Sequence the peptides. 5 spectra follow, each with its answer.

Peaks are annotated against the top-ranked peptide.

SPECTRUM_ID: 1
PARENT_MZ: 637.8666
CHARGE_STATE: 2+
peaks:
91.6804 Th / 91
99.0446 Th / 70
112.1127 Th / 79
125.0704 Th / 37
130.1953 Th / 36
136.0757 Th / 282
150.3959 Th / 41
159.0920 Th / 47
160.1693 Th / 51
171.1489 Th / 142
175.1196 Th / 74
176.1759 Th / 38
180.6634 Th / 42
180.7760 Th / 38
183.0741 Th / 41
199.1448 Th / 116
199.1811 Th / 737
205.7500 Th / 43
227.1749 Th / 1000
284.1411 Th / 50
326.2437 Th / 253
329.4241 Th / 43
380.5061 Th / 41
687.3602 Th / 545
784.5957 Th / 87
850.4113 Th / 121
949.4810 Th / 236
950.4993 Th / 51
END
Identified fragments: 175.1196 (y1); 687.3602 (y5); 850.4113 (y6); 949.4810 (y7); 227.1749 (b2); 326.2437 (b3); 199.1811 (a2); 171.1489 (int(VV-CO)); 199.1448 (int(VV)); 284.1411 (int(PW)); 136.0757 (immonium Y); 159.0920 (immonium W)
Putative peptide: LLVVYPWTQR, 95%

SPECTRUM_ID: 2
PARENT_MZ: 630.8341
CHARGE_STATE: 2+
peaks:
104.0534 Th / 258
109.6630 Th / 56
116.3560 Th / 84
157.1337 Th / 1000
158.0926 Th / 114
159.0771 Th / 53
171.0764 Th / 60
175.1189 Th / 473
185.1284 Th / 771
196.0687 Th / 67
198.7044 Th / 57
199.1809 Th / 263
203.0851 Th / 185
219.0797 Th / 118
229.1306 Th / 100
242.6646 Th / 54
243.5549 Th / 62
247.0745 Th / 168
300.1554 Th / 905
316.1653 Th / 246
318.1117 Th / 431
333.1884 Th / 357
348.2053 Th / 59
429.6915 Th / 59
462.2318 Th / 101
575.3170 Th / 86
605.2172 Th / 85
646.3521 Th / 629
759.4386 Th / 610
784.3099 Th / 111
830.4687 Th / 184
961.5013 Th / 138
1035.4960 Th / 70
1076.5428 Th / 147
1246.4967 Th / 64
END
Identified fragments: 175.1189 (y1); 333.1884 (y3); 462.2318 (y4); 575.3170 (y5); 646.3521 (y6); 759.4386 (y7); 830.4687 (y8); 1076.5428 (y10); 185.1284 (b2); 300.1554 (b3); 158.0926 (y1-NH3); 229.1306 (y2-NH3); 316.1653 (y3-NH3); 157.1337 (a2); 159.0771 (int(SA)); 203.0851 (int(MA)); 219.0797 (int(DM-CO)); 247.0745 (int(DM)); 318.1117 (int(ADM)); 104.0534 (immonium M)
Putative peptide: LADMALALESAR, 99%

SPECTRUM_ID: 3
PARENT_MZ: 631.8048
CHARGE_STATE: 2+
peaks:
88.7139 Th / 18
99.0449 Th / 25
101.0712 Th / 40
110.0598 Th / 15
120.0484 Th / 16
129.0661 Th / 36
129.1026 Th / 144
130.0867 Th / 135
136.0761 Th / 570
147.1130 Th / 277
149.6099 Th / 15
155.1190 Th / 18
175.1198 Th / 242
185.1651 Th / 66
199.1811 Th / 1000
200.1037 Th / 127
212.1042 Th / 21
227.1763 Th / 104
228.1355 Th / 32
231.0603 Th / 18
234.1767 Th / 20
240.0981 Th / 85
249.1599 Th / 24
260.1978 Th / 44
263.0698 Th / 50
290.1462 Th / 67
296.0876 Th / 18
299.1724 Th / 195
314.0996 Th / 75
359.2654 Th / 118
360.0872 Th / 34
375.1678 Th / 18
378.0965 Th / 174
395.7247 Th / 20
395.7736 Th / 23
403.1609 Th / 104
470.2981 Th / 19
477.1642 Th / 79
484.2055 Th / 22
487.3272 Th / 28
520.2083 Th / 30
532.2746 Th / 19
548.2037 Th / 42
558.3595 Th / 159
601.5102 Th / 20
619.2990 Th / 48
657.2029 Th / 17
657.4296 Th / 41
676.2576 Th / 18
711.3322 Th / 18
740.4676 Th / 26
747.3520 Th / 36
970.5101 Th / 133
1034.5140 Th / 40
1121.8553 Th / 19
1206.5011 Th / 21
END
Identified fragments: 175.1198 (y1); 290.1462 (y2); 532.2746 (y4); 619.2990 (y5); 747.3520 (y6); 240.0981 (b2); 403.1609 (b3); 212.1042 (a2); 375.1678 (a3); 101.0712 (immonium Q); 136.0761 (immonium Y)
Putative peptide: [Gln->pyro-Glu]-QQYLQSIEDR, 85% or something unlisted, 15%

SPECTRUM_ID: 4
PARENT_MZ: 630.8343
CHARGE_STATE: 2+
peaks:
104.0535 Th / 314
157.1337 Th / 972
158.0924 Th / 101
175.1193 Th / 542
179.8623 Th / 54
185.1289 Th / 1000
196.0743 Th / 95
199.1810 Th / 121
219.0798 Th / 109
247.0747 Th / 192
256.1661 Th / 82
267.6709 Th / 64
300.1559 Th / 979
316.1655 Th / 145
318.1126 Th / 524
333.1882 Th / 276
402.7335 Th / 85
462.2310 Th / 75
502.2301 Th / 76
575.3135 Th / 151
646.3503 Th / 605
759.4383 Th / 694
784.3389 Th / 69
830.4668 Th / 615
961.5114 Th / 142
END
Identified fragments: 175.1193 (y1); 333.1882 (y3); 462.2310 (y4); 575.3135 (y5); 646.3503 (y6); 759.4383 (y7); 830.4668 (y8); 961.5114 (y9); 185.1289 (b2); 300.1559 (b3); 502.2301 (b5); 158.0924 (y1-NH3); 316.1655 (y3-NH3); 157.1337 (a2); 219.0798 (int(DM-CO)); 247.0747 (int(DM)); 256.1661 (int(ALA)); 318.1126 (int(ADM)); 104.0535 (immonium M)
Putative peptide: LADMALALESAR, 99%

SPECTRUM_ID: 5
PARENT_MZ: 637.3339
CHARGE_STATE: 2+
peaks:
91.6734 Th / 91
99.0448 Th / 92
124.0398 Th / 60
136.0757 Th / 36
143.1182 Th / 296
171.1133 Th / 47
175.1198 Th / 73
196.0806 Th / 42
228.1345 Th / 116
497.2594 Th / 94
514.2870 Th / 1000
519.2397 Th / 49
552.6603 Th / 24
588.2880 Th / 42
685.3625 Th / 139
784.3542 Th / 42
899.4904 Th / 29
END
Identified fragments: 175.1198 (y1); 685.3625 (y5); 899.4904 (y7); 171.1133 (b2); 228.1345 (b3); 143.1182 (a2); 136.0757 (immonium Y)
Putative peptide: GLGM[Oxidation]TLSYLFR, 90%

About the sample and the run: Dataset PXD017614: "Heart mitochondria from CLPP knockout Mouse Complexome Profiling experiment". The sample is from Mus musculus. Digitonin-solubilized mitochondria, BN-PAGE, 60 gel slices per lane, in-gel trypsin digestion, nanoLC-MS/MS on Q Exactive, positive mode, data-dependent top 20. Sample details: material: heart mitochondria; extract: digitonin, BN-PAGE gel slices. Peptides were generated by digestion with trypsin. Instrument of acquisition: Q Exactive. Where isotope peaks gave a fragment's charge, it was converted to its singly charged m/z.